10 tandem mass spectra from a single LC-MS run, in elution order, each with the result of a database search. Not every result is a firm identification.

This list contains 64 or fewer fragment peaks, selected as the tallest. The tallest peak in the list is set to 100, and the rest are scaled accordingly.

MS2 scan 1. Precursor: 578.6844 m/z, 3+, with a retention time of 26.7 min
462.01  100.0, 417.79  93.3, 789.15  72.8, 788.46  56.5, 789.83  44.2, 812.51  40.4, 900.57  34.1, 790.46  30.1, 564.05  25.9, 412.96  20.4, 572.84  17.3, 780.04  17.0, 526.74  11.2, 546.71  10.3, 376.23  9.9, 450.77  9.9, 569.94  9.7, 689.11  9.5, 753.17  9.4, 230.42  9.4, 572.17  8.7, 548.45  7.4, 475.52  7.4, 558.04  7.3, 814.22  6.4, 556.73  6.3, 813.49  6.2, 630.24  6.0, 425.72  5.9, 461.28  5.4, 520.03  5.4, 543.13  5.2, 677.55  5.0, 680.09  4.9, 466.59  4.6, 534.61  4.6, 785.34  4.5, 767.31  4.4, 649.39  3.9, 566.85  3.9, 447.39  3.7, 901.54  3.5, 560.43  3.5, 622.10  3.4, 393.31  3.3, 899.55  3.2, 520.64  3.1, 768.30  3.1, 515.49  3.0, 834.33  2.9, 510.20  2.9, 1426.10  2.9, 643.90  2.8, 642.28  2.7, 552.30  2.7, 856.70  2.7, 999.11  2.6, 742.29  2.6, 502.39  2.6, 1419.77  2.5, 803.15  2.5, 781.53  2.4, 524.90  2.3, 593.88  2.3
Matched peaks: none
Proposed sequence: no reliable match

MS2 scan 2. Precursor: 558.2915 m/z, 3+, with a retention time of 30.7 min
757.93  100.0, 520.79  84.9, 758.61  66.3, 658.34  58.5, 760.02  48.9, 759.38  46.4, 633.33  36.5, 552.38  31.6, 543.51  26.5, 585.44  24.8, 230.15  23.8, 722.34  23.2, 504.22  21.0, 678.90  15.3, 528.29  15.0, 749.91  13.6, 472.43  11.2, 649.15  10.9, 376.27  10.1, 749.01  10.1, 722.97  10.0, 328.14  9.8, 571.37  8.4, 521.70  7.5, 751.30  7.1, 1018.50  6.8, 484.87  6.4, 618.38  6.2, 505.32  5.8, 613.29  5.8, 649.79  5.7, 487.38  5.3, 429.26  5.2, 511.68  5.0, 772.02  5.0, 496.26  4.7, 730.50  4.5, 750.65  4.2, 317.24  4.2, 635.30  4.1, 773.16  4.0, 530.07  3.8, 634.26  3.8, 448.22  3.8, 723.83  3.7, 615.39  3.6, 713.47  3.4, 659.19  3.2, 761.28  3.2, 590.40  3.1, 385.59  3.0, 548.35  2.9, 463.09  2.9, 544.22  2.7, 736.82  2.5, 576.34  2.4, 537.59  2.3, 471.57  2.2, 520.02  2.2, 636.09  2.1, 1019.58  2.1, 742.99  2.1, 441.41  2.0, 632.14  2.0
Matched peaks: 376.27 (y1+) | 429.26 (y5++) | 448.22 (b2+) | 504.22 (y2+) | 520.79 (b8++) | 528.29 (y7++) | 552.38 (parent-H2O+++) | 585.44 (b9++) | 613.29 (y9++) | 615.39 (y3-H2O+) | 618.38 (b4+) | 633.33 (y3+) | 634.26 (y3+ 13C) | 649.15 (b10++) | 678.90 (y10++)
Proposed sequence: [TMT6plex]-SMGLPTSDEQK[TMT6plex] and a sodium ion in place of a proton (+21.982 Da), position not fixed by the fragments
Estimated confidence: high

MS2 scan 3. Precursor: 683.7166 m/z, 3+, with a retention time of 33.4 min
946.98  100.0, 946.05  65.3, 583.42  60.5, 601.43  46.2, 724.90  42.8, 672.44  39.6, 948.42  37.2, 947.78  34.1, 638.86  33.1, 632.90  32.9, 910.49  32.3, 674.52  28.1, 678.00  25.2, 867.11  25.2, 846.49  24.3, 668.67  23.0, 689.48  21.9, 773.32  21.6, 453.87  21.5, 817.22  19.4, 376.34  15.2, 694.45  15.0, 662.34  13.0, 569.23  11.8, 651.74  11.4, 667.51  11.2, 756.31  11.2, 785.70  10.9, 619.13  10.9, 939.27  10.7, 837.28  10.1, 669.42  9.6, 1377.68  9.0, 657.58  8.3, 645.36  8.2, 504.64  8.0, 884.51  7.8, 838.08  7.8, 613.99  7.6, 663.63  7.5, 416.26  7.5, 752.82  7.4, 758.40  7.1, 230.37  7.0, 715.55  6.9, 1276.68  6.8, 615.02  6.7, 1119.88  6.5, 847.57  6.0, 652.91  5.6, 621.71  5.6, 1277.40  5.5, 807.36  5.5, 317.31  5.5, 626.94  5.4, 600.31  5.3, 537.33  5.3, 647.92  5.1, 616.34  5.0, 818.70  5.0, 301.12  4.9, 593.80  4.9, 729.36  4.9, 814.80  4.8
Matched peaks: 301.12 (y3++) | 317.31 (b1+) | 376.34 (y1+) | 416.26 (b2+) | 583.42 (b9++ or y3-H2O+) | 601.43 (y3+) | 632.90 (b10++) | 638.86 (y10++) | 645.36 (b4+) | 672.44 (y4+) | 678.00 (parent-H2O+++) | 689.48 (b11++) | 724.90 (b12++) | 756.31 (b5-NH3+) | 773.32 (b5+ or b13++) | 785.70 (y5+) | 817.22 (y13++) | 837.28 (b14++) | 867.11 (y14++) | 884.51 (y6+) | 1276.68 (y10+) | 1377.68 (b11+)
Proposed sequence: [TMT6plex]-SVTQQPGSEVIAPQK[TMT6plex] with a sodium ion in place of a proton (+21.982 Da); the site is not settled
Estimated confidence: high
From protein: Valine--tRNA ligase (Vars1, Q9Z1Q9)

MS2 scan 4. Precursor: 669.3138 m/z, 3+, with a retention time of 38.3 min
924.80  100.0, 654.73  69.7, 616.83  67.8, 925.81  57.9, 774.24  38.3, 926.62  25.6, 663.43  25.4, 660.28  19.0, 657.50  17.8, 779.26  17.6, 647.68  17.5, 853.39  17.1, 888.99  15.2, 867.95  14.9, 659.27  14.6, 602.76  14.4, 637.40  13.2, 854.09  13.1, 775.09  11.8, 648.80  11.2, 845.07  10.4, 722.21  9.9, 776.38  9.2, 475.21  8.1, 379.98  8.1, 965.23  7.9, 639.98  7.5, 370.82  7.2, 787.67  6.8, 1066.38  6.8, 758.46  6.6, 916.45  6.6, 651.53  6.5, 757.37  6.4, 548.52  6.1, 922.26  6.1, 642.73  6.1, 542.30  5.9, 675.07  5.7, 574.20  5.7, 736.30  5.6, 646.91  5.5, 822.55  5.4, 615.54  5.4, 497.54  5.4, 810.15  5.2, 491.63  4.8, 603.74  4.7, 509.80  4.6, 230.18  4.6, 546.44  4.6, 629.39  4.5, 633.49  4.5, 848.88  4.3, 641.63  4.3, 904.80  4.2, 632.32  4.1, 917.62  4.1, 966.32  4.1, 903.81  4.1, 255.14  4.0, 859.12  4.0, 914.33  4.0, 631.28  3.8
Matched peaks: 255.14 (y2-NH3+) | 475.21 (b3+) | 491.63 (y8++) | 542.30 (y9++) | 574.20 (b4+) | 616.83 (b10++) | 659.27 (y5-H2O+) | 660.28 (y5-NH3+) | 663.43 (parent-H2O+++) | 722.21 (b12++) | 774.24 (y6+) | 775.09 (y6+ 13C) | 776.38 (b6+) | 853.39 (y15++) | 867.95 (b14++) | 916.45 (b15++)
Proposed sequence: [TMT6plex]-ASSVTTFTGEPNMC[Carbamidomethyl]PR, carrying a sodium ion in place of a proton (+21.982 Da) at an undetermined site
Estimated confidence: high
From protein: Cysteine-rich protein 2 (Crip2, Q9DCT8)

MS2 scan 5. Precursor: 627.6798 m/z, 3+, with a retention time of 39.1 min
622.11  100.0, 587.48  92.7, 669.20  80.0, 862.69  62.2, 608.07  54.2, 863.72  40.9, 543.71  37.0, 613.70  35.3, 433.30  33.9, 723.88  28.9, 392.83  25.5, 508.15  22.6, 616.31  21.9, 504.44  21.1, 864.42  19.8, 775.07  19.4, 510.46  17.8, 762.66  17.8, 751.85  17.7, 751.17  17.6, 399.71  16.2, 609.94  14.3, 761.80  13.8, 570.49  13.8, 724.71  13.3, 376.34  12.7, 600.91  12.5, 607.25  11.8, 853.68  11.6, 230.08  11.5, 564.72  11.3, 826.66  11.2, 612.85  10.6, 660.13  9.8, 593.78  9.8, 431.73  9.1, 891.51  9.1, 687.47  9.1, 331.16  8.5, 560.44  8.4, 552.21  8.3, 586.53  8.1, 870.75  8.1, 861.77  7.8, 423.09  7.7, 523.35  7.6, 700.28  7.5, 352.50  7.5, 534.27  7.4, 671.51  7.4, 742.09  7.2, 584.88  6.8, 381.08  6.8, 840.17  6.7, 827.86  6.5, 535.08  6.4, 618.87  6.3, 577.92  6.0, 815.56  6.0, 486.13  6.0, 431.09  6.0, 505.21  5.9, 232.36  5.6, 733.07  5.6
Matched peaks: 376.34 (y1+) | 381.08 (b1+) | 431.73 (b5++) | 560.44 (b7++) | 600.91 (b8-H2O++) | 609.94 (b8++) | 616.31 (y8++) | 751.17 (y10++) | 762.66 (y4+) | 891.51 (y5+)
Proposed sequence: [TMT6plex]-ELRPNEEVTWK[TMT6plex], carrying a sodium ion in place of a proton (+21.982 Da) at an undetermined site
Estimated confidence: high
From protein: NADH dehydrogenase [ubiquinone] 1 beta subcomplex subunit 1 (Ndufb1, P0DN34)

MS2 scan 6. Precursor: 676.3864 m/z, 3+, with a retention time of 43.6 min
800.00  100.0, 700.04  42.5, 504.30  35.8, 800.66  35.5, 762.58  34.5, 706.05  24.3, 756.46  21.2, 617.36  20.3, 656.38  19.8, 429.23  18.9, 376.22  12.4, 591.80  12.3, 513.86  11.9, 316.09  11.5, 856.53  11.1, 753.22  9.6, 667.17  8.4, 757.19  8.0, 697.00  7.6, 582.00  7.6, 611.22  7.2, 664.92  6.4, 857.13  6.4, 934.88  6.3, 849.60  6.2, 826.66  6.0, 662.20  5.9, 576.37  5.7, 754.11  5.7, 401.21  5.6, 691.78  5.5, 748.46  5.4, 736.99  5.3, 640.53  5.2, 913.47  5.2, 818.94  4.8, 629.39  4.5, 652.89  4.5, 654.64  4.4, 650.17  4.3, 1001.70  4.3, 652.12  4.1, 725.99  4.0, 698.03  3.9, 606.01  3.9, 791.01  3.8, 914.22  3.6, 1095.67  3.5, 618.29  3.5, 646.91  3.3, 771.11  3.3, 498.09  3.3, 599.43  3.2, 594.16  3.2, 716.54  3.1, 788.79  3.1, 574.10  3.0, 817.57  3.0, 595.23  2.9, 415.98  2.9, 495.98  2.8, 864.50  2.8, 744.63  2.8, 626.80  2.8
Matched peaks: 316.09 (b3+) | 376.22 (y1+) | 429.23 (b4+) | 504.30 (y2+) | 513.86 (y7++) | 591.80 (y8++) | 617.36 (y3+) | 618.29 (y3+ 13C) | 629.39 (b6+) | 656.38 (y9++ or b12++) | 700.04 (y10++) | 706.05 (b13++) | 716.54 (y4+) | 756.46 (y11++) | 762.58 (b14++) | 800.00 (y12++) | 856.53 (y13++) | 913.47 (y14++)
Proposed sequence: SNNISISERPVNVLQK[TMT6plex]
Estimated confidence: very high
Calculated monoisotopic mass: 2026.1374 Da; Matched intensity: 61%; From protein: Tubulin-specific chaperone E (Tbce, Q8CIV8)

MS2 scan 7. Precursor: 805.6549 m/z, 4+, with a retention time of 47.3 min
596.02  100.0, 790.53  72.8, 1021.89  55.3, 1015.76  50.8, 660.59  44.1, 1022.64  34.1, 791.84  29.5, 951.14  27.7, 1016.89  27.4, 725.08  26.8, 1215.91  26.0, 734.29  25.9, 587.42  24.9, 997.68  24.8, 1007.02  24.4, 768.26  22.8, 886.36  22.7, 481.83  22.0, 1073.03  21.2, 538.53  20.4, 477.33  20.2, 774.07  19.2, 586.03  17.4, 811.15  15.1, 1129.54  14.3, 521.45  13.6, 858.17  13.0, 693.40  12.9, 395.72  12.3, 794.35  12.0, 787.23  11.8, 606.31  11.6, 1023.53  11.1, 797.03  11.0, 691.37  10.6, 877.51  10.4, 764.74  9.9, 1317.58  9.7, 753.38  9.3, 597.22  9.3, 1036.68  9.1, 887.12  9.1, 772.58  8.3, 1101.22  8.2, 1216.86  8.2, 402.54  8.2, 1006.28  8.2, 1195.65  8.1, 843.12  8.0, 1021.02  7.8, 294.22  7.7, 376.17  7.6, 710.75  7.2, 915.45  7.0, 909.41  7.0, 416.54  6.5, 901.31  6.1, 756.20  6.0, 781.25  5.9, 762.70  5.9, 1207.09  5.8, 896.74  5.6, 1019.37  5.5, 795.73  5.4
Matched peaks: 294.22 (b1++) | 376.17 (y1+) | 395.72 (y5++) | 416.54 (b3++) | 477.33 (y2+) | 481.83 (b4++) | 538.53 (b5++) | 587.42 (b1+) | 596.02 (b6++) | 606.31 (y3+) | 660.59 (b7++) | 693.40 (y4+) | 725.08 (b8++) | 753.38 (b9++) | 764.74 (y11++) | 790.53 (y5+) | 811.15 (b10++) | 858.17 (y13++) | 877.51 (y14-H2O++) | 886.36 (y14++) | 951.14 (y15++) | 1015.76 (y16++) | 1019.37 (y7+) | 1036.68 (b14++) | 1073.03 (y17++) | 1101.22 (b15++) | 1129.54 (y18++) | 1215.91 (b17++) | 1317.58 (y21++)
Proposed sequence: [TMT6plex]-K[TMT6plex]PFMLDEEGDAQTEETQPSETK[TMT6plex] with a sodium ion in place of a proton (+21.982 Da) (unlocalised)
Estimated confidence: high
From protein: Eukaryotic translation initiation factor 2 subunit 2 (Eif2s2, Q99L45)

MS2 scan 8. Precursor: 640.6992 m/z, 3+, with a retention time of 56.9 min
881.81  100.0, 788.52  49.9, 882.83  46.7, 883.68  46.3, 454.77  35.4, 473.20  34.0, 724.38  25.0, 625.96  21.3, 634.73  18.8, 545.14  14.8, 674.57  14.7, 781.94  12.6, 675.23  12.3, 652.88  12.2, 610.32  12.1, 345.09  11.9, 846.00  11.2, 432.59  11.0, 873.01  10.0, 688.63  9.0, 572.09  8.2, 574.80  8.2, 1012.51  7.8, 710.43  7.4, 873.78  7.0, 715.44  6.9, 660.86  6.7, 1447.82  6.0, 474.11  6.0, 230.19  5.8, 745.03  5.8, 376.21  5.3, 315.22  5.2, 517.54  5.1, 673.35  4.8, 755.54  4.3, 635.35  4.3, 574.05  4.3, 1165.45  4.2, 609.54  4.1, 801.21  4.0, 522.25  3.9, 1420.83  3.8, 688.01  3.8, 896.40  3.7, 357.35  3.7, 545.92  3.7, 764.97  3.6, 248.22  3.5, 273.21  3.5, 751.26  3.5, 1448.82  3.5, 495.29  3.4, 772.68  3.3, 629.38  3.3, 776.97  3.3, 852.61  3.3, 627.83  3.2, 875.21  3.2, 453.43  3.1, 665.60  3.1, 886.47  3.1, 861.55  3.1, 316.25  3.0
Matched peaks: 345.09 (b1+) | 376.21 (y1+) | 473.20 (y2+) | 474.11 (y2+ 13C) | 545.14 (b3+) | 572.09 (y3+) | 574.80 (b8++) | 634.73 (parent-H2O+++) | 673.35 (y4+) | 674.57 (b10++) | 688.63 (y10++) | 715.44 (b11-H2O++) | 724.38 (b11++) | 745.03 (y11++) | 788.52 (y12++) | 886.47 (y6+) | 1165.45 (y8+) | 1447.82 (b11+) | 1448.82 (b11+ 13C)
Proposed sequence: [TMT6plex]-DSLPLQENVTVPK[TMT6plex], carrying a sodium ion in place of a proton (+21.982 Da) at an undetermined site
Estimated confidence: high
From protein: Kinesin-like protein KIF2C (Kif2c, Q922S8)

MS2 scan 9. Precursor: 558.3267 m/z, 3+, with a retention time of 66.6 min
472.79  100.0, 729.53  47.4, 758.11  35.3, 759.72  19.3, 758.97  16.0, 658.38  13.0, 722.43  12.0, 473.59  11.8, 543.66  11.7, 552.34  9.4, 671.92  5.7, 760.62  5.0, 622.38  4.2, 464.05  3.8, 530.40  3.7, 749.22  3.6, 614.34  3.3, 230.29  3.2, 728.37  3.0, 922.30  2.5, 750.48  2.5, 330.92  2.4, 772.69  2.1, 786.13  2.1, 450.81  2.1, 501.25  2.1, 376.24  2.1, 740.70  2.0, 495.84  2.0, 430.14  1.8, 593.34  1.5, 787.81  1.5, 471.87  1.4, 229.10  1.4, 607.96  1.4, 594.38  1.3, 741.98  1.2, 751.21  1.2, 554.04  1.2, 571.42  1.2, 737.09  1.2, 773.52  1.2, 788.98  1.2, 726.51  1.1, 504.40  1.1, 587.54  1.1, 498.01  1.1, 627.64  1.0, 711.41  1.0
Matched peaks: 330.92 (b1+) | 501.25 (b3+) | 530.40 (y7++) | 552.34 (parent-H2O+++) | 614.34 (b4+) | 622.38 (y9++) | 671.92 (y10++) | 922.30 (y6+)
Proposed sequence: [TMT6plex]-TVALDGTLFQK[TMT6plex] with a sodium ion in place of a proton (+21.982 Da) (unlocalised)
Estimated confidence: very low

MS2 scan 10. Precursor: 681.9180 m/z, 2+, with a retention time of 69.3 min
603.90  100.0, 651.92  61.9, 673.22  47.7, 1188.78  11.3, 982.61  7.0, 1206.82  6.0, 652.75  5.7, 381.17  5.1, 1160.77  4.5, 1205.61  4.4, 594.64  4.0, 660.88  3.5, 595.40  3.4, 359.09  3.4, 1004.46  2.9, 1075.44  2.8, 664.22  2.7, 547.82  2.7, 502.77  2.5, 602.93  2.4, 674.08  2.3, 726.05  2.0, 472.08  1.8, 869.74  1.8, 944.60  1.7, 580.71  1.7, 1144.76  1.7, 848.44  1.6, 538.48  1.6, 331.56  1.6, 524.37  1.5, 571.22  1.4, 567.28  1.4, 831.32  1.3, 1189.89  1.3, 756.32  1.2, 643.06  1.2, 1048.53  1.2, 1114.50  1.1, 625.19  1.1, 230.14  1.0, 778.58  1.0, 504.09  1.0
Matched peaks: none
Proposed sequence: unassigned

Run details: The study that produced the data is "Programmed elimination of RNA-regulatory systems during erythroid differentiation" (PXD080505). The study's record names Homo sapiens and Mus musculus. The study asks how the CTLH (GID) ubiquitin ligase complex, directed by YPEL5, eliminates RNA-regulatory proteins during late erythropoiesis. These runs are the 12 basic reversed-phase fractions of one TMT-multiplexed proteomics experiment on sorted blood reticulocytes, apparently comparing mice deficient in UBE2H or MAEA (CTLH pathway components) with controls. Sorted reticulocytes lysed in urea, reduced/alkylated, chloroform-methanol precipitated, Trypsin/LysC digested, TMT labeled, pooled, basic pH reversed-phase fractionated (12 fractions), nanoLC on Accucore C18, Orbitrap Lumos/Ascend with FAIMS in SPS-MS3 mode. Sample conditions: material: sorted blood reticulocytes; method: TMT multiplexed, SPS-MS3 with FAIMS; fraction: BPRP fraction 03. Digestion protease: trypsin. The spectra were recorded with CID fragmentation. MS2 resolution: low (0.5 m/z tolerance).